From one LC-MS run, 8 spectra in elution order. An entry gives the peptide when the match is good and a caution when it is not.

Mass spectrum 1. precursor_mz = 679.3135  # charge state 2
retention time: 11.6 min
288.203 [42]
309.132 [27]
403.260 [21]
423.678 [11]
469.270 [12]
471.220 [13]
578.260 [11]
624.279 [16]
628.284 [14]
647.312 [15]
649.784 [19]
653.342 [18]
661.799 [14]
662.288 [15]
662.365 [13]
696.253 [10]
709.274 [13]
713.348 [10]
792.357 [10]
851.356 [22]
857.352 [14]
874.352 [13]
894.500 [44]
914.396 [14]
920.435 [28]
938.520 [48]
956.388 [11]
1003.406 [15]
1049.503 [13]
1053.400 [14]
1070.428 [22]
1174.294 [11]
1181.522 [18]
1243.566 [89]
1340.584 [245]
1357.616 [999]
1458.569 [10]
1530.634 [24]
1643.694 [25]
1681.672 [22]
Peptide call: NH[+57.0215]EEEMKDLR
How sure: possible
Other candidates: none in contention
Ion assignments:
288.203 [42] y2
309.132 [27] b2
403.260 [21] unassigned
423.678 [11] unassigned
469.270 [12] unassigned
471.220 [13] unassigned
578.260 [11] unassigned
624.279 [16] unassigned
628.284 [14] unassigned
647.312 [15] unassigned
649.784 [19] unassigned
653.342 [18] unassigned
661.799 [14] unassigned
662.288 [15] unassigned
662.365 [13] y5
696.253 [10] b5
709.274 [13] unassigned
713.348 [10] unassigned
792.357 [10] unassigned
851.356 [22] unassigned
857.352 [14] unassigned
874.352 [13] unassigned
894.500 [44] unassigned
914.396 [14] unassigned
920.435 [28] y7
938.520 [48] unassigned
956.388 [11] unassigned
1003.406 [15] unassigned
1049.503 [13] y8
1053.400 [14] b8-17
1070.428 [22] b8
1174.294 [11] unassigned
1181.522 [18] unassigned
1243.566 [89] y9
1340.584 [245] unassigned
1357.616 [999] parent
1458.569 [10] unassigned
1530.634 [24] unassigned
1643.694 [25] unassigned
1681.672 [22] unassigned

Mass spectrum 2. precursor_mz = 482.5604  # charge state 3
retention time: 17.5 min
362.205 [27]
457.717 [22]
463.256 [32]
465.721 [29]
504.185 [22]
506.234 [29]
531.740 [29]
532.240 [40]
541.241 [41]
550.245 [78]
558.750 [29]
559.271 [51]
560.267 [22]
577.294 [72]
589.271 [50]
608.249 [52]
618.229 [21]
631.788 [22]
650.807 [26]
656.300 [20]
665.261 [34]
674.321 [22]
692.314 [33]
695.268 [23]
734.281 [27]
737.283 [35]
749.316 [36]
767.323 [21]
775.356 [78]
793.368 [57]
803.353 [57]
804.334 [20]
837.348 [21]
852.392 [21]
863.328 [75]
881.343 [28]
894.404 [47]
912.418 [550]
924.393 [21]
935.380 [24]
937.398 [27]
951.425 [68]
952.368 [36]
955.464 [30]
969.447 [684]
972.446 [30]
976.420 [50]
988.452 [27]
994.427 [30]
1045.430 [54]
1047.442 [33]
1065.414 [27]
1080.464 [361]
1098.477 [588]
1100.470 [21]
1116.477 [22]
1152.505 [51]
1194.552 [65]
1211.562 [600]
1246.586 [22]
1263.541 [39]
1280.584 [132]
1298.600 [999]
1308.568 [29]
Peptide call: none found

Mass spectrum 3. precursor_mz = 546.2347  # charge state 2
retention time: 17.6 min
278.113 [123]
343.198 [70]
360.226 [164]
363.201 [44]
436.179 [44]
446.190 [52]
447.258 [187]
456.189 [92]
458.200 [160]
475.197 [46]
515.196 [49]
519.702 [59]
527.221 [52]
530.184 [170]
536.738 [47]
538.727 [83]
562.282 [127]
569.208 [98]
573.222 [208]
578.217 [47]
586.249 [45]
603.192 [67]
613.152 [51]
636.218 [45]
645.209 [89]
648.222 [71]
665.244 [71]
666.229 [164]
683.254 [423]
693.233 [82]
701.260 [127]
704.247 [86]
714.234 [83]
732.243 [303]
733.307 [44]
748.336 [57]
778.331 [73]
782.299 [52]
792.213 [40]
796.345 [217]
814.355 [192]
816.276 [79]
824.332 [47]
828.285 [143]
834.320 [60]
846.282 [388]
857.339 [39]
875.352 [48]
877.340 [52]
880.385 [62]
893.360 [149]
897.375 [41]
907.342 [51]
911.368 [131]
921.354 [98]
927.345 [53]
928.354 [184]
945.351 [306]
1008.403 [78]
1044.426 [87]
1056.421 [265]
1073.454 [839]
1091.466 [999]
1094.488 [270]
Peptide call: YNIDDSNVK plus an aluminium ion in place of three protons (+23.958 Da), site not determined
How sure: probable
Other candidates: none in contention
Protein's organism: Flavobacterium johnsoniae
Ion assignments:
278.113 [123] b2
343.198 [70] y3-17
360.226 [164] y3
363.201 [44] a3
436.179 [44] unassigned
446.190 [52] unassigned
447.258 [187] y4
456.189 [92] y8-17^2+
458.200 [160] unassigned
475.197 [46] unassigned
515.196 [49] unassigned
519.702 [59] unassigned
527.221 [52] unassigned
530.184 [170] b4
536.738 [47] unassigned
538.727 [83] unassigned
562.282 [127] y5
569.208 [98] unassigned
573.222 [208] unassigned
578.217 [47] unassigned
586.249 [45] unassigned
603.192 [67] unassigned
613.152 [51] unassigned
636.218 [45] unassigned
645.209 [89] b5
648.222 [71] unassigned
665.244 [71] unassigned
666.229 [164] unassigned
683.254 [423] y6-18
693.233 [82] unassigned
701.260 [127] y6
704.247 [86] a6
714.234 [83] b6-18
732.243 [303] b6
733.307 [44] unassigned
748.336 [57] unassigned
778.331 [73] unassigned
782.299 [52] unassigned
792.213 [40] unassigned
796.345 [217] y7-18
814.355 [192] y7
816.276 [79] unassigned
824.332 [47] unassigned
828.285 [143] b7-18
834.320 [60] unassigned
846.282 [388] b7
857.339 [39] unassigned
875.352 [48] unassigned
877.340 [52] unassigned
880.385 [62] unassigned
893.360 [149] unassigned
897.375 [41] unassigned
907.342 [51] unassigned
911.368 [131] y8-17
921.354 [98] unassigned
927.345 [53] b8-18
928.354 [184] unassigned
945.351 [306] b8
1008.403 [78] unassigned
1044.426 [87] unassigned
1056.421 [265] unassigned
1073.454 [839] unassigned
1091.466 [999] unassigned
1094.488 [270] unassigned

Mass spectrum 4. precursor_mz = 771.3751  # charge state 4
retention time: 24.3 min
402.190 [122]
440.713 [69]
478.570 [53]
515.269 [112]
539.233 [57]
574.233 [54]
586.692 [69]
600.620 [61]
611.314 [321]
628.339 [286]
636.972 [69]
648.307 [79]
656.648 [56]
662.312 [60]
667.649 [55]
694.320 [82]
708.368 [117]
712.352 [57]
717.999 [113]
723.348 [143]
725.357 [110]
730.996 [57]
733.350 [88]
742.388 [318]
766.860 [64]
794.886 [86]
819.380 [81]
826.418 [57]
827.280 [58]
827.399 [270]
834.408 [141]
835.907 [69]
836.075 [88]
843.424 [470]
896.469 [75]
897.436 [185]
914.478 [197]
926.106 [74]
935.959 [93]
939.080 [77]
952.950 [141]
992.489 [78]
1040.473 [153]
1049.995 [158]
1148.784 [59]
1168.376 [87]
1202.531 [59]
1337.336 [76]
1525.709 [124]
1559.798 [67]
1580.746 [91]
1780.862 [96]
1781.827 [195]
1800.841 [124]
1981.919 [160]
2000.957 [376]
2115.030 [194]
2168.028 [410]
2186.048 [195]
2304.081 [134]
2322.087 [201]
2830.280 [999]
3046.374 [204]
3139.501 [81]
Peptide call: no confident match

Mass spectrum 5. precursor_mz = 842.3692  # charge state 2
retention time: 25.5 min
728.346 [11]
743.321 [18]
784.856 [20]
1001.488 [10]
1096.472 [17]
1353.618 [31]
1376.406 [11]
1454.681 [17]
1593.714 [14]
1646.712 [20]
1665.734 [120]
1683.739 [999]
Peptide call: DNTTGVDHTWN[-17.0265]GVER
How sure: unlikely
Other candidates: none in contention
Ion assignments:
728.346 [11] unassigned
743.321 [18] unassigned
784.856 [20] y14^2+
1001.488 [10] unassigned
1096.472 [17] y9
1353.618 [31] y12
1376.406 [11] unassigned
1454.681 [17] y13
1593.714 [14] unassigned
1646.712 [20] unassigned
1665.734 [120] unassigned
1683.739 [999] parent

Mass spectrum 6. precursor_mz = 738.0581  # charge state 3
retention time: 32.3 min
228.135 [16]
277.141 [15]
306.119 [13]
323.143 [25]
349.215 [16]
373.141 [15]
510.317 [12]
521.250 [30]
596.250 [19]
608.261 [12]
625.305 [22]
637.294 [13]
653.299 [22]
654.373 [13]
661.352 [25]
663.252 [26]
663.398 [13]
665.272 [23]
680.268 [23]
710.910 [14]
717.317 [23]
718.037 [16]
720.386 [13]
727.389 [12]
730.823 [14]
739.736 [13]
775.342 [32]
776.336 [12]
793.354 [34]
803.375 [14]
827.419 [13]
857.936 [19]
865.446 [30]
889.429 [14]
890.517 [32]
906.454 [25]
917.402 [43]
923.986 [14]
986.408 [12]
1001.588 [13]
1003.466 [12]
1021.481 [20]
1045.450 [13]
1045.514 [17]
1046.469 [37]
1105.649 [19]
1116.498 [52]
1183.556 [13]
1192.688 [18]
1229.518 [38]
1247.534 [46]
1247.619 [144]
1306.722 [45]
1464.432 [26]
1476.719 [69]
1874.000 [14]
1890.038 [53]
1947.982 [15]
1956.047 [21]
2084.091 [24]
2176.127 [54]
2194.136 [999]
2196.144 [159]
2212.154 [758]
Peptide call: QH[+57.0215]NQDLINSSKDLTVLTTK
How sure: possible
Other candidates: none in contention
Ion assignments:
228.135 [16] unassigned
277.141 [15] unassigned
306.119 [13] b2-17
323.143 [25] b2
349.215 [16] y3
373.141 [15] unassigned
510.317 [12] unassigned
521.250 [30] unassigned
596.250 [19] unassigned
608.261 [12] unassigned
625.305 [22] unassigned
637.294 [13] unassigned
653.299 [22] unassigned
654.373 [13] unassigned
661.352 [25] unassigned
663.252 [26] b5-17
663.398 [13] unassigned
665.272 [23] unassigned
680.268 [23] b5
710.910 [14] unassigned
717.317 [23] unassigned
718.037 [16] unassigned
720.386 [13] unassigned
727.389 [12] unassigned
730.823 [14] unassigned
739.736 [13] unassigned
775.342 [32] b6-18
776.336 [12] b6-17
793.354 [34] b6
803.375 [14] unassigned
827.419 [13] unassigned
857.936 [19] unassigned
865.446 [30] unassigned
889.429 [14] b7-17
890.517 [32] y8
906.454 [25] b7
917.402 [43] unassigned
923.986 [14] b16-17^2+
986.408 [12] unassigned
1001.588 [13] y9-17
1003.466 [12] b8-17
1021.481 [20] unassigned
1045.450 [13] unassigned
1045.514 [17] unassigned
1046.469 [37] unassigned
1105.649 [19] y10
1116.498 [52] unassigned
1183.556 [13] unassigned
1192.688 [18] y11
1229.518 [38] unassigned
1247.534 [46] unassigned
1247.619 [144] unassigned
1306.722 [45] y12
1464.432 [26] unassigned
1476.719 [69] unassigned
1874.000 [14] unassigned
1890.038 [53] y17
1947.982 [15] b17-17
1956.047 [21] unassigned
2084.091 [24] y18
2176.127 [54] unassigned
2194.136 [999] unassigned
2196.144 [159] unassigned
2212.154 [758] parent

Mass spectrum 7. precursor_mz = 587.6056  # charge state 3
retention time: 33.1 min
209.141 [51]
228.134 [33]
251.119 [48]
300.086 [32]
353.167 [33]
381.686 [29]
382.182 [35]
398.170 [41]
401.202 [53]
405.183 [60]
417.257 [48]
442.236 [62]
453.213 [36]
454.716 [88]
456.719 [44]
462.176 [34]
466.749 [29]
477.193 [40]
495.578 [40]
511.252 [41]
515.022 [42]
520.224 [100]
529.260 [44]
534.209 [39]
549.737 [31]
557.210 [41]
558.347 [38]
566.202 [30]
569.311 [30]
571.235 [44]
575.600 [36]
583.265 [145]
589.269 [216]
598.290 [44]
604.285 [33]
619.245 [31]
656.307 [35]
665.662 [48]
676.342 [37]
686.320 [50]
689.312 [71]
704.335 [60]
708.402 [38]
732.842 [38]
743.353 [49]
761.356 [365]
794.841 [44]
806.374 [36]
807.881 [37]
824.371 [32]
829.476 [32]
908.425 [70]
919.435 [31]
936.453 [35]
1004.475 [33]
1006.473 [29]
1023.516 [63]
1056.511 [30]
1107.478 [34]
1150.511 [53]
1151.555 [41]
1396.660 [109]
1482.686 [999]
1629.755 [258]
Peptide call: MFSSTGELFGN[+0.9840]GDRNK
How sure: probable
Other candidates: none in contention
Mods: deamidation on N11 | Cleavages seen: 7 of 15 | Protein's organism: Flavobacterium johnsoniae | Order not fixed by the main ion series: S3-T5, G6-L8, N11-D13, R14-K16
Ion assignments:
209.141 [51] unassigned
228.134 [33] unassigned
251.119 [48] a2
300.086 [32] unassigned
353.167 [33] unassigned
381.686 [29] unassigned
382.182 [35] unassigned
398.170 [41] unassigned
401.202 [53] int. TGEL
405.183 [60] unassigned
417.257 [48] y3
442.236 [62] unassigned
453.213 [36] unassigned
454.716 [88] y8^2+
456.719 [44] unassigned
462.176 [34] unassigned
466.749 [29] unassigned
477.193 [40] unassigned
495.578 [40] unassigned
511.252 [41] unassigned
515.022 [42] unassigned
520.224 [100] unassigned
529.260 [44] unassigned
534.209 [39] unassigned
549.737 [31] unassigned
557.210 [41] unassigned
558.347 [38] unassigned
566.202 [30] unassigned
569.311 [30] unassigned
571.235 [44] unassigned
575.600 [36] unassigned
583.265 [145] unassigned
589.269 [216] unassigned
598.290 [44] unassigned
604.285 [33] y11^2+
619.245 [31] unassigned
656.307 [35] unassigned
665.662 [48] unassigned
676.342 [37] unassigned
686.320 [50] y6-18
689.312 [71] unassigned
704.335 [60] y6
708.402 [38] unassigned
732.842 [38] y14-18^2+
743.353 [49] unassigned
761.356 [365] y7
794.841 [44] unassigned
806.374 [36] y15-18^2+
807.881 [37] unassigned
824.371 [32] unassigned
829.476 [32] unassigned
908.425 [70] y8
919.435 [31] unassigned
936.453 [35] unassigned
1004.475 [33] y9-17
1006.473 [29] unassigned
1023.516 [63] unassigned
1056.511 [30] unassigned
1107.478 [34] unassigned
1150.511 [53] unassigned
1151.555 [41] unassigned
1396.660 [109] unassigned
1482.686 [999] y14
1629.755 [258] y15

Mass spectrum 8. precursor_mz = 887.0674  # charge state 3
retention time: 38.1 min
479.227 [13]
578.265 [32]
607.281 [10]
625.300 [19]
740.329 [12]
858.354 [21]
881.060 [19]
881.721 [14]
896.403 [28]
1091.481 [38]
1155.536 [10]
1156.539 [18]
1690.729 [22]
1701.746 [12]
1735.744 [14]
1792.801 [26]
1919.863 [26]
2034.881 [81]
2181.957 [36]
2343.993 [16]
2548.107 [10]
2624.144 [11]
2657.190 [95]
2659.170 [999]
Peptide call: LGGSYFN[+0.9840]QTASTEFPTVGGHDAMDR
How sure: probable
Other candidates: none in contention
Mods: deamidation on N7 | Cleavages seen: 6 of 24 | Protein's organism: Flavobacterium johnsoniae | Order not fixed by the main ion series: L1-Y5, T9-F14, P15-V17, G18-R25
Ion assignments:
479.227 [13] unassigned
578.265 [32] y11^2+
607.281 [10] unassigned
625.300 [19] b6
740.329 [12] b7
858.354 [21] y8
881.060 [19] parent-18^3+
881.721 [14] unassigned
896.403 [28] y17^2+
1091.481 [38] y20^2+
1155.536 [10] unassigned
1156.539 [18] unassigned
1690.729 [22] unassigned
1701.746 [12] unassigned
1735.744 [14] unassigned
1792.801 [26] unassigned
1919.863 [26] y18
2034.881 [81] y19
2181.957 [36] y20
2343.993 [16] unassigned
2548.107 [10] unassigned
2624.144 [11] unassigned
2657.190 [95] unassigned
2659.170 [999] parent

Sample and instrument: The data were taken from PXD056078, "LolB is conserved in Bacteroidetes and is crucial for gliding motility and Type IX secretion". Species of origin: Flavobacterium johnsoniae. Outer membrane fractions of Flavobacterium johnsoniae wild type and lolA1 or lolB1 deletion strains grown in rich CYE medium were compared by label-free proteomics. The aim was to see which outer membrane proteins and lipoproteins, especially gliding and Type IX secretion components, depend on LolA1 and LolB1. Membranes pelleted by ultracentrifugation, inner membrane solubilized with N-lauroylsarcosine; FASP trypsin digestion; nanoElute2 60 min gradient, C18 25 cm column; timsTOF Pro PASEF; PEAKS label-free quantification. The peptides come from proteins digested with trypsin. Recorded on timsTOF Pro.